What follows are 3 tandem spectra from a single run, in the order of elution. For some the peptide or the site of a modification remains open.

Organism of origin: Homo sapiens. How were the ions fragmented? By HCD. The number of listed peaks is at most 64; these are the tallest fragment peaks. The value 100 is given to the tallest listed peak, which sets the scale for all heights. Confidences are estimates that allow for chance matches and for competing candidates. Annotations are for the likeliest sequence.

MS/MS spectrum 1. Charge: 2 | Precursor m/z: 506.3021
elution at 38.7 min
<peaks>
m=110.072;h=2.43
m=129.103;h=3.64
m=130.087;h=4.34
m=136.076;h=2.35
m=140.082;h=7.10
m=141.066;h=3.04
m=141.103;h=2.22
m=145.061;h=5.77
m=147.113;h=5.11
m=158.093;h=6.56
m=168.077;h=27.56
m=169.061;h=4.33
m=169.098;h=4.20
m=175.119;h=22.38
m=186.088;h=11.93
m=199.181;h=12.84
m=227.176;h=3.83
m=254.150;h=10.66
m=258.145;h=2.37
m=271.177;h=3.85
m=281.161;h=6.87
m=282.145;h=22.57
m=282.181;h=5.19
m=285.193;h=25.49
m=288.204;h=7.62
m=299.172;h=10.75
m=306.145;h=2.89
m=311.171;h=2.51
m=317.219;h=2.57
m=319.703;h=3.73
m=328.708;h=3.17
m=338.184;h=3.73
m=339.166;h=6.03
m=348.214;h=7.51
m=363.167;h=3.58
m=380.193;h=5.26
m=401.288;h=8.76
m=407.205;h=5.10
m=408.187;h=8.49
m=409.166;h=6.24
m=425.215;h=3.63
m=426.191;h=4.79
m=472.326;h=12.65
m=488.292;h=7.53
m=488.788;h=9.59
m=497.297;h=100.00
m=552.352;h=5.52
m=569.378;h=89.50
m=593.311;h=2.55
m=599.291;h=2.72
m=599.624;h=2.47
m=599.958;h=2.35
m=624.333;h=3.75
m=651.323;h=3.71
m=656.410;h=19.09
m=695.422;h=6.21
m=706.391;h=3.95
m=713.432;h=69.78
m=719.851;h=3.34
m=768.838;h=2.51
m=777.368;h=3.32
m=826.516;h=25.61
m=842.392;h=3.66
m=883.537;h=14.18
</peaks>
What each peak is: 175.119 y1 +R, 288.204 y2 +I, 401.288 y3 +L, 472.326 y4 +A, 569.378 y5 +P, 285.193 y5++, 656.410 y6 +S, 328.708 y6++, 713.432 y7 +G, 826.516 y8 +L, 883.537 y9 +G, 186.088 b2 +QG, 299.172 b3 +L, 552.352 y5-NH3, 319.703 y6-H2O++, 695.422 y7-H2O, 348.214 y7-H2O++, 168.077 b2-H2O, 169.061 b2-NH3, 281.161 b3-H2O, 282.145 b3-NH3, 338.184 b4-H2O, 339.166 b4-NH3, 425.215 b5-H2O, 593.311 b7-H2O, 706.391 b8-H2O, 158.093 a2, 271.177 a3, 497.297 p-H2O++, 141.103 internal-PA-CO, 145.061 internal-GS, 169.098 internal-PA, 199.181 internal-LI-CO, 227.176 internal-LI, 258.145 internal-LGS, 282.181 internal-PAL
Candidates, best first:
1. QGLGSPALIR: very high
Share of listed intensity explained: 82%; Bond coverage: 9 of 9; Source protein: Protein DDI1 homolog 1 (DDI1, Q8WTU0); Organism: Homo sapiens; Precursor neutral mass: 1010.590 Da

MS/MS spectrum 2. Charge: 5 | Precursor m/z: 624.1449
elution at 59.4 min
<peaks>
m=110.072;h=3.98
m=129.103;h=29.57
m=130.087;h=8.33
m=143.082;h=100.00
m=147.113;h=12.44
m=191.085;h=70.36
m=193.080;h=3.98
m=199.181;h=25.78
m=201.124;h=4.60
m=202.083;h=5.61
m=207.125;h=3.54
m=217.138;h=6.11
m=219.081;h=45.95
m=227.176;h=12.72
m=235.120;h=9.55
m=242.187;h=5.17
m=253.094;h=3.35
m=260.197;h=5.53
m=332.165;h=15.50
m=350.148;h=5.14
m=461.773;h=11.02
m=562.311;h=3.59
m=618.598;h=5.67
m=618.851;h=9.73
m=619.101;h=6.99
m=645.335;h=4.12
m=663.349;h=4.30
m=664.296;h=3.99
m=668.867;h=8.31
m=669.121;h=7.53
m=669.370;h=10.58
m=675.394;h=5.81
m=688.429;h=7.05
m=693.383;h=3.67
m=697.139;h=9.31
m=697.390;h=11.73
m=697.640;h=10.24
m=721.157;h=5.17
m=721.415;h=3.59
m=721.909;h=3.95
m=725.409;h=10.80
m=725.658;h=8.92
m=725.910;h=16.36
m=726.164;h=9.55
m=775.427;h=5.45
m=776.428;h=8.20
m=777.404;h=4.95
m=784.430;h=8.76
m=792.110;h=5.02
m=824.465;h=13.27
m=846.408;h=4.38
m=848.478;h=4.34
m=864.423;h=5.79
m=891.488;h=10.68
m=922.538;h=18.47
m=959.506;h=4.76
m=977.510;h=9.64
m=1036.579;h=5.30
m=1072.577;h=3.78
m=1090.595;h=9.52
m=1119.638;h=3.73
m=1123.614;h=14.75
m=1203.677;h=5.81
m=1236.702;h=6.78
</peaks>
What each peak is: 219.081 b2 +SM, 332.165 b3 +L, 775.427 b14++, 776.428 b21+++, 201.124 y2-H2O, 191.085 a2, 350.148 internal-PHD, 663.349 internal-PHDLSL, 110.072 imm H
Candidates, best first:
1. SMLLSNPHDLSLLKERNPPLAEALLSGSL via the M+1 peak: low
2. SMLLSNPHDLSLLKERN[+0.9840]PPLAEALLSGSL: very low
Either deamidation, or the instrument picked a heavier isotope.
Precursor neutral mass: 3115.688 Da (M+1 peak)

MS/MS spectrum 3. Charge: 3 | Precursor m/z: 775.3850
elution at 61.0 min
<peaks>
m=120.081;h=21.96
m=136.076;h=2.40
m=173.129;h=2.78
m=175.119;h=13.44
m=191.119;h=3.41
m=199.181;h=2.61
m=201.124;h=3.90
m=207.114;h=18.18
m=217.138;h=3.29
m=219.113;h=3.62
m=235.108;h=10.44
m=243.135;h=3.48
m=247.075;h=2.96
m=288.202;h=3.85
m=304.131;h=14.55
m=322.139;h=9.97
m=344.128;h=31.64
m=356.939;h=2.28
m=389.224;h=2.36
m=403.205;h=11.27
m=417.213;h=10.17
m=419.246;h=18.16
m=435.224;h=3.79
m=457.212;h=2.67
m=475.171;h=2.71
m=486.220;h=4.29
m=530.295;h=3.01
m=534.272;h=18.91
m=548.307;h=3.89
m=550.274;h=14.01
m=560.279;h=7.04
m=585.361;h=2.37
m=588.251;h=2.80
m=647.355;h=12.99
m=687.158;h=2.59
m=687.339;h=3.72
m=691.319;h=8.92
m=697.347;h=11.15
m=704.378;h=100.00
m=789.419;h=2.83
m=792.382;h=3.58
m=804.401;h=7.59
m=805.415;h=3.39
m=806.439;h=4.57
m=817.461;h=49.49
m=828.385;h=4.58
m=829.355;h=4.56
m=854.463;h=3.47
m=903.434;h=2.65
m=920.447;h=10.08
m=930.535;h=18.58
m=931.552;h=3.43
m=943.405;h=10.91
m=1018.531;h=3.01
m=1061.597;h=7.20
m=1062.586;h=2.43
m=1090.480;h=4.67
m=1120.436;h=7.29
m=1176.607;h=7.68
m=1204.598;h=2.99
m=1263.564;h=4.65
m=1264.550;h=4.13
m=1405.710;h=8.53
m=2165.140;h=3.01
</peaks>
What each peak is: 175.119 y1 +R, 288.202 y2 +L, 419.246 y3 +M, 534.272 y4 +D, 647.355 y5 +L, 704.378 y6 +G, 817.461 y7 +L, 930.535 y8 +L, 1061.597 y9 +M, 1176.607 y10 +D, 697.347 y18+++, 235.108 b2 +SF, 322.139 b3 +S, 435.224 b4 +I, 548.307 b5 +L, 792.382 b7 +ED, 920.447 b8 +Q, 1263.564 b11 +PMD, 687.339 y6-NH3, 304.131 b3-H2O, 417.213 b4-H2O, 530.295 b5-H2O, 207.114 a2, 173.129 internal-SI-CO, 201.124 internal-SI, 243.135 internal-LE, 247.075 internal-MD, 344.128 internal-PMD, 475.171 internal-PMDM, 486.220 internal-LEDQ, 588.251 internal-PMDML, 120.081 imm F
Candidates, best first:
1. SFSILEDQPMDMLLGLDMLR: very high
Share of listed intensity explained: 74%; Bond coverage: 16 of 19; Source protein: Protein DDI1 homolog 1 (DDI1, Q8WTU0); Organism: Homo sapiens; Precursor neutral mass: 2323.133 Da